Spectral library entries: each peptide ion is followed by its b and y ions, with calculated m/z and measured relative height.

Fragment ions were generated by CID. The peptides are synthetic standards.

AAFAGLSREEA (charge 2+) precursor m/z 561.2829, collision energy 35
> (219.098,30) <y2+>
> (290.150,90) <b3+>
> (348.140,20) <y3+>
> (361.187,110) <b4+>
> (387.716,10) <b8++>
> (418.208,50) <b5+>
> (452.238,50) <b9++>
> (490.246,240) <y9++>
> (504.241,110) <y4+>
> (516.759,1000) <b10++>
> (525.764,40) <y10++>
> (531.293,200) <b6+>
> (591.273,240) <y5+>
> (618.325,60) <b7+>
> (704.357,90) <y6+>
> (761.379,350) <y7+>
> (774.426,140) <b8+>
> (832.416,100) <y8+>
> (903.468,170) <b9+>
> (979.484,20) <y9+>

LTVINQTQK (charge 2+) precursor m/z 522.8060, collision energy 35
> (215.139,252) <b2+>
> (275.171,40) <y2+>
> (314.207,141) <b3+>
> (366.206,10) <y6++>
> (376.219,162) <y3+>
> (415.740,293) <y7++>
> (427.292,212) <b4+>
> (466.264,131) <y8++>
> (504.278,252) <y4+>
> (541.334,30) <b5+>
> (618.321,1000) <y5+>
> (669.393,51) <b6+>
> (731.405,778) <y6+>
> (770.441,30) <b7+>
> (830.473,889) <y7+>
> (898.499,91) <b8+>
> (931.521,71) <y8+>

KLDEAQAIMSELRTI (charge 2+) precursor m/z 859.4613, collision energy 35
> (357.213,190) <b3+>
> (378.698,10) <b7++>
> (389.251,180) <y3+>
> (425.229,10) <y7++>
> (486.256,100) <b4+>
> (500.760,20) <b9++>
> (502.335,700) <y4+>
> (517.289,20) <y9++>
> (557.293,160) <b5+>
> (608.798,20) <b11++>
> (631.377,220) <y5+>
> (665.340,10) <b12++>
> (681.358,20) <y12++>
> (685.352,230) <b6+>
> (718.409,800) <y6+>
> (738.872,90) <y13++>
> (743.390,840) <b13++>
> (756.389,340) <b7+>
> (793.914,560) <b14++>
> (795.414,210) <y14++>
> (849.450,1000) <y7+>
> (869.473,310) <b8+>
> (962.534,910) <y8+>
> (1000.513,360) <b9+>
> (1033.571,980) <y9+>
> (1087.545,110) <b10+>
> (1161.630,630) <y10+>
> (1216.588,320) <b11+>
> (1232.667,530) <y11+>
> (1329.672,120) <b12+>
> (1361.709,390) <y12+>
> (1476.736,360) <y13+>
> (1589.820,150) <y14+>

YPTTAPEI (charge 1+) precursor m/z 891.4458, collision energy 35
> (358.197,310) <y3+>
> (362.171,30) <b3+>
> (429.234,100) <y4+>
> (463.219,60) <b4+>
> (530.282,50) <y5+>
> (534.256,1000) <b5+>
> (631.330,60) <y6+>
> (728.383,60) <y7+>
> (760.351,300) <b7+>

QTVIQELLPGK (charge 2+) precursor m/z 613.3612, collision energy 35
> (204.134,40) <y2+>
> (230.114,40) <b2+>
> (301.187,1000) <y3+>
> (329.182,30) <b3+>
> (392.732,20) <y7++>
> (414.271,350) <y4+>
> (442.266,30) <b4+>
> (449.274,70) <y8++>
> (498.808,20) <y9++>
> (527.355,70) <y5+>
> (570.325,10) <b5+>
> (656.398,150) <y6+>
> (699.367,10) <b6+>
> (784.456,240) <y7+>
> (812.451,100) <b7+>
> (897.540,190) <y8+>
> (925.535,340) <b8+>
> (996.609,110) <y9+>
> (1079.609,20) <b10+>

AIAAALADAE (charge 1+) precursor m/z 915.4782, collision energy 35
> (327.203,30) <b4+>
> (398.240,120) <b5+>
> (511.324,220) <b6+>
> (518.246,60) <y5+>
> (582.361,320) <b7+>
> (589.283,40) <y6+>
> (660.320,50) <y7+>
> (697.388,510) <b8+>
> (731.357,60) <y8+>
> (768.425,1000) <b9+>

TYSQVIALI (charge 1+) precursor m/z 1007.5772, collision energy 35
> (480.209,40) <b4+>
> (579.277,50) <b5+>
> (656.434,10) <y6+>
> (692.361,150) <b6+>
> (743.466,20) <y7+>
> (763.398,330) <b7+>
> (876.483,1000) <b8+>